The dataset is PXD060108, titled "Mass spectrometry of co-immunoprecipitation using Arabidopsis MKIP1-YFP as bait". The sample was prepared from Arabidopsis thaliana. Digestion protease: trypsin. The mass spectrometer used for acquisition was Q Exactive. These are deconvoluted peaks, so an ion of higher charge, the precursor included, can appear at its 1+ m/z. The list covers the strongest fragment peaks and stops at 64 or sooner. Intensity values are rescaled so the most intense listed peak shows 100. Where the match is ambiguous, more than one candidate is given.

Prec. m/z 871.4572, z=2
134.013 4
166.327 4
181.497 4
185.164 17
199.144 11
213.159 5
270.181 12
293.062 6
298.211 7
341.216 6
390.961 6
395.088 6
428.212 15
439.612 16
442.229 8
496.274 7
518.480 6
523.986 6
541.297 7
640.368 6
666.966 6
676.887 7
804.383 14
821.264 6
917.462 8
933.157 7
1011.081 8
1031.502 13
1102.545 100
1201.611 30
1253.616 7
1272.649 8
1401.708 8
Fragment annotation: 1102.545: y11, 1201.611: y12, 185.164: a2, 428.212: internal ANLE, 804.383: y8, 1031.502: y10, 270.181: b3, 917.462: y9, 1272.649: y13, 541.297: b6, 640.368: b7, 341.216: b4, 213.159: b2
Possible identities: {"VLGAEAVANLEQNAAGSK": 0.99}
Elemental formula: C73H124N22O27 | Monoisotopic mass: 1740.9006 Da | Error: -0.4 ppm | Bond coverage: 9 of 17